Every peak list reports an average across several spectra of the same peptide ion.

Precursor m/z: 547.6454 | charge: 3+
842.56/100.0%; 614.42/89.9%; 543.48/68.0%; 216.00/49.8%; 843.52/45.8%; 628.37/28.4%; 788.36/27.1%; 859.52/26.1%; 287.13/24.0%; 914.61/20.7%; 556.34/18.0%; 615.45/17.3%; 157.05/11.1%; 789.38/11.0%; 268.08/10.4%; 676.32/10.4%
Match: SQAPTAGSVDLAGILLK, fairly confident
PTMs: none
Elemental formula: C72H125N19O24
Monoisotopic mass: 1639.9145 Da
Matched intensity: 78%
Organism: Escherichia coli
Order not shown by the fragments: S1-Q2, P4-A6, G7-V9, A12-K17
Ions assigned:
mz,ion
842.56,y8
614.42,y6
543.48,y5 or y11 2+
216.00,b2
843.52,y8 M+1
287.13,b3
914.61,b10
556.34,b6
615.45,y6 M+1

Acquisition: Species: Escherichia coli. The peptide ions were fragmented by HCD. Low-resolution MS/MS; allow 0.5 m/z on fragment masses.